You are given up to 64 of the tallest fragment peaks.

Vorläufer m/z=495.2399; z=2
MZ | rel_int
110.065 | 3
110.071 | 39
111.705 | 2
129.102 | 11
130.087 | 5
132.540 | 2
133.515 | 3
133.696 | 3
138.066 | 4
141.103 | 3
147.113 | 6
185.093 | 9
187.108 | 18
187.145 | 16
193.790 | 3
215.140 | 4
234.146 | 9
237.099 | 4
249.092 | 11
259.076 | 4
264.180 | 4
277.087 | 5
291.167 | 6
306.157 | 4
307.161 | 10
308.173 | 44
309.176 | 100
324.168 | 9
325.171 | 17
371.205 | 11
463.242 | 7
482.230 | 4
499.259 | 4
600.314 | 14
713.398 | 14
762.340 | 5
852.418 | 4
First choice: M[+15.9949]EITQHSK
Confidence: 99%
Next best: -
Modified residues: oxidation on M1; Mass error: +0.5 ppm; Matched intensity: 32%; Source protein: Large ribosomal subunit protein eL43 (RpL37A, Q9VMU4); Residues: 29-36; Species: Drosophila melanogaster; Order taken from the database: M1-E2, T4-Q5
Marked peaks:
110.07 imm. H
600.31 y5
713.40 y6
249.09 a2
371.21 y3
129.10 y1-H2O
234.15 y2
463.24 p-CH4SO²⁺
147.11 y1
130.09 y1-NH3
277.09 b2
259.08 b2-H2O

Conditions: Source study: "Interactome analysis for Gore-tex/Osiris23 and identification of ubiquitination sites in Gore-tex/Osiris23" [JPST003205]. Organism of origin: Drosophila melanogaster. Sample conditions: strain: Schneider 2 (S2) cells; material: cultured cells; medium: Sf-900II serum-free medium. The proteins had been digested by trypsin.